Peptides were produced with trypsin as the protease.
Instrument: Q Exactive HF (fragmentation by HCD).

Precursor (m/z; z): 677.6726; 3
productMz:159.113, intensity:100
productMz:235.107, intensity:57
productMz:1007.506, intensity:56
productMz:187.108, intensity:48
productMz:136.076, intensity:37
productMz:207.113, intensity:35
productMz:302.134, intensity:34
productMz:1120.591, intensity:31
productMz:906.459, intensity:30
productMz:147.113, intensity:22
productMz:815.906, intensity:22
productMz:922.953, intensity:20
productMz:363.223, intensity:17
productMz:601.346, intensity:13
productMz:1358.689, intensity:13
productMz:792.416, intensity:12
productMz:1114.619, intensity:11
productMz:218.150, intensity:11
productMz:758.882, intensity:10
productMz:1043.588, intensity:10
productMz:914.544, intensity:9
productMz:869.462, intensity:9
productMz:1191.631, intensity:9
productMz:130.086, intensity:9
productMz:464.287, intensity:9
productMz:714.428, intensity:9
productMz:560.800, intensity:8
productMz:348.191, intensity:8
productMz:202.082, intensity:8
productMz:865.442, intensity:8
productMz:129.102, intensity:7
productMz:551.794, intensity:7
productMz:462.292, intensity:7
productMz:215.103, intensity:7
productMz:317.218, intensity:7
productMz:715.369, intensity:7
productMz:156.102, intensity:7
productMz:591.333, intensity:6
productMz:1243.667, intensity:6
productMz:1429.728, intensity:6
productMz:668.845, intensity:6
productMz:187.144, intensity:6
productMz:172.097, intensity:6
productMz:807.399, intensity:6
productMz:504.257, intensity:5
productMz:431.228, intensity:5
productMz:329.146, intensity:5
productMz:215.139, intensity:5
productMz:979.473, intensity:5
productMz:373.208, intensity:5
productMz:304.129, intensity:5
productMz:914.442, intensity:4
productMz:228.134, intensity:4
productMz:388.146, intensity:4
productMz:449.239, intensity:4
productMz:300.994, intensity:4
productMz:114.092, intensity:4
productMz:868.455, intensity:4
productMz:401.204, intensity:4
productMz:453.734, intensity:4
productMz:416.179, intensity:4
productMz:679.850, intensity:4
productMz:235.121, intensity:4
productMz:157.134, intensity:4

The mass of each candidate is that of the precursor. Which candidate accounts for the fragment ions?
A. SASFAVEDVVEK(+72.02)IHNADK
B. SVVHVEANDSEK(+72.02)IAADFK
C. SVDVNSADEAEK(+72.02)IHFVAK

Answer: C
Series b and y, matched ions: 2 for A, 3 for B and 22 for C.

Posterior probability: 0.90
Matched peaks:
129.102	y1-H2O+
130.086	y1-NH3+
147.113	y1+
159.113	y3++
187.108	b2+
202.082	internal NS
215.103	internal VD
218.150	y2+
302.134	b3+
317.218	y3+
329.146	internal DVN
373.208	a4+
388.146	internal NSAD
401.204	b4+
416.179	internal DVNS
464.287	y4+
601.346	y5+
679.850	y11++
714.428	y6+
715.369	y12++
758.882	y13++
807.399	y14-NH3++
815.906	y14++
865.442	y15++
914.442	y16-NH3++
914.544	y7+
922.953	y16++
1043.588	y8+
1114.619	y9+
1243.667	y10+
1358.689	y11+
1429.728	y12+